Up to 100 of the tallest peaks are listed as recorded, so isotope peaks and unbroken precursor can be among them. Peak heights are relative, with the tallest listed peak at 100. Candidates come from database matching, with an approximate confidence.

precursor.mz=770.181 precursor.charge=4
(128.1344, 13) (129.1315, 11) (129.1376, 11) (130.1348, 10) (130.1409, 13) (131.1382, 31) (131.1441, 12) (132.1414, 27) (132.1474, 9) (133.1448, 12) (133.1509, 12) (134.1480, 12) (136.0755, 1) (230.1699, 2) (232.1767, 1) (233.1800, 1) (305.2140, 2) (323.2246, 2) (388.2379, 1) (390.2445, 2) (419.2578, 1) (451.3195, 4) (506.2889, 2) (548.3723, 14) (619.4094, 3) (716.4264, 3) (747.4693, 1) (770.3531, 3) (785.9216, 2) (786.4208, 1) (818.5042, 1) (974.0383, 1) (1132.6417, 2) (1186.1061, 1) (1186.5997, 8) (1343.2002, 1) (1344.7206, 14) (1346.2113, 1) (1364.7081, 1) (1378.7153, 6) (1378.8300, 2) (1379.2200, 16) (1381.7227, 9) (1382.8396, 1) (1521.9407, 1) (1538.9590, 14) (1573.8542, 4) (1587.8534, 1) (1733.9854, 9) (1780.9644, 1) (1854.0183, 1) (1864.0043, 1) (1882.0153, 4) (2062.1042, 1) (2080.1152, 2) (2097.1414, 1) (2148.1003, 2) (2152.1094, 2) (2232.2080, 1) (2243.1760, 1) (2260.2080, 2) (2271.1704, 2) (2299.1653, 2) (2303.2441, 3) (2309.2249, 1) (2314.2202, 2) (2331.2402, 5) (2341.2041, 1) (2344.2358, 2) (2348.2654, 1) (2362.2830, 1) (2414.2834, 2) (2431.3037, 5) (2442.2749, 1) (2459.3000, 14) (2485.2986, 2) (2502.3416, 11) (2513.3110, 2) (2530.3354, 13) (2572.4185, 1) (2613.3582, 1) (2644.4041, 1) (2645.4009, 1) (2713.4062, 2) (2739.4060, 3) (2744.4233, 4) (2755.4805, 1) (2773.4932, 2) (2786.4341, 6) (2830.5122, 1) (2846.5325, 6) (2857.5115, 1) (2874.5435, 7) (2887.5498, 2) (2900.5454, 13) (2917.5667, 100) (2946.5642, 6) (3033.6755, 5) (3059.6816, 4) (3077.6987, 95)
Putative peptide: (tmtpro)-NSPLPYRPDSRPLTPTYAQAPK(tmtpro)
Confidence: 90%
Modifications: a TMTpro tag on the N-terminus and a TMTpro tag on K22
Intensity explained: 60%
Bonds covered: 12 of 21
From protein: Actin-binding LIM protein 1 (Ablim1, A0A8I5Y6A1)
Protein's organism: Rattus norvegicus
Measured neutral mass: 3076.695 Da
Interpreted peaks: 128.1344 -> tag reporter, 129.1315 -> tag reporter, 129.1376 -> tag reporter, 130.1348 -> tag reporter, 130.1409 -> tag reporter, 131.1382 -> tag reporter, 131.1441 -> tag reporter, 132.1414 -> tag reporter, 132.1474 -> tag reporter, 133.1448 -> tag reporter, 133.1509 -> tag reporter, 134.1480 -> tag reporter, 136.0755 -> imm(Y), 305.2140 -> whole tag, 419.2578 -> b1, 451.3195 -> y1, 506.2889 -> b2, 548.3723 -> y2, 619.4094 -> y3, 716.4264 -> b4, 747.4693 -> y4, 785.9216 -> b11-NH3²⁺, 786.4208 -> b11-NH3²⁺ iso1, 818.5042 -> y5, 1132.6417 -> b7, 1344.7206 -> b9, 1587.8534 -> b11, 1733.9854 -> y13, 1780.9644 -> b13-NH3, 1882.0153 -> b14-NH3, 2080.1152 -> b16-NH3, 2097.1414 -> b16, 2232.2080 -> a17, 2243.1760 -> b17-NH3, 2260.2080 -> b17, 2303.2441 -> a18, 2314.2202 -> b18-NH3, 2331.2402 -> b18, 2362.2830 -> y18, 2431.3037 -> a19, 2442.2749 -> b19-NH3, 2459.3000 -> b19, 2502.3416 -> a20, 2513.3110 -> b20-NH3, 2530.3354 -> b20, 2572.4185 -> y20, 3077.6987 -> parent

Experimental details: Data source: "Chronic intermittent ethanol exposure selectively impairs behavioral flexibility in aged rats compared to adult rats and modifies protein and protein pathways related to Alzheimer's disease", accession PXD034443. The sample analysed here came from Rattus norvegicus. Recorded for this sample: material: hippocampus; time: aged (70 weeks old at start); tmt mix: ethanol gavage and water gavage rats; fraction: 11. Proteins were cut into peptides with trypsin. Acquisition was done on Q Exactive HF.